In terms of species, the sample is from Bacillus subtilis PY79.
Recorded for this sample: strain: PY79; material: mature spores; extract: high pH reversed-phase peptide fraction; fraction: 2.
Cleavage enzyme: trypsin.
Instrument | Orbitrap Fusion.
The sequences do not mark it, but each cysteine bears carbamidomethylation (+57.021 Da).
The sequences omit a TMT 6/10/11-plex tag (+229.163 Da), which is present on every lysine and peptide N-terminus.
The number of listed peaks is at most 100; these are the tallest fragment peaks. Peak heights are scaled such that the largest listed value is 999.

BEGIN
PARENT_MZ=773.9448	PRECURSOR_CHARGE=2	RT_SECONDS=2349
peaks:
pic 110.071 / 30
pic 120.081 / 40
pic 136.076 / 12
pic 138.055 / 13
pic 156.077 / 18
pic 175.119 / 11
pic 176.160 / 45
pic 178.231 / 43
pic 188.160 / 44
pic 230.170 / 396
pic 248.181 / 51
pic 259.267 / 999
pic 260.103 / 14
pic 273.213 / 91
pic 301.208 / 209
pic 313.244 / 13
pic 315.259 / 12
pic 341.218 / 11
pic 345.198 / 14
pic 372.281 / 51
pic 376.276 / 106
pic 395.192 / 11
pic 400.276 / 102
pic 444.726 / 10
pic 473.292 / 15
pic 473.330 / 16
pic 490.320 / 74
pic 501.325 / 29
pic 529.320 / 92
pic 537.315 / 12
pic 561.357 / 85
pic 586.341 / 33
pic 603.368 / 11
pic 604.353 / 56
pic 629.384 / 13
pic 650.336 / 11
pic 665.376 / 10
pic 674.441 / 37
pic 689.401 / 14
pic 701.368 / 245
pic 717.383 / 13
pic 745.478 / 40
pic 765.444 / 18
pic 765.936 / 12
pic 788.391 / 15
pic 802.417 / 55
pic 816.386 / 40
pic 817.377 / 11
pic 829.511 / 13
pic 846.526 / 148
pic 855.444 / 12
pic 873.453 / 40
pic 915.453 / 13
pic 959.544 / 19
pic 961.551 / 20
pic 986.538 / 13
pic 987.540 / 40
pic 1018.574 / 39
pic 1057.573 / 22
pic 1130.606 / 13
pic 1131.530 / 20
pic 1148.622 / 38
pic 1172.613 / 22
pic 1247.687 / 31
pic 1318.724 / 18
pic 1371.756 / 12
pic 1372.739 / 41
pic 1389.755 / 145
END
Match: AVEGN[+0.9840]TALANK [very high, 99%]
Calculated mass: 1545.8768 Da; Matched intensity: 49%; Bonds covered: 10 of 10; Protein: Superoxide dismutase [Mn] (sodA, P54375); Location: 42-52; Precursor neutral mass: 1545.875 Da; Order not fixed by the main ion series: none
Fragment annotation:
ion	m/z
y1+	376.276
y2+	490.320
y3+	561.357
y4+	674.441
y5+	745.478
y6+	846.526
y7+	961.551
y8+	1018.574
b1+	301.208
b2+	400.276
b3+	529.320
b4+	586.341
b5+	701.368
b6+	802.417
b7+	873.453
b8+	986.538
b9+	1057.573
y2-NH3+	473.292
b7-H2O+	855.444
a1+	273.213
a2+	372.281
a3+	501.325
intact tag	230.170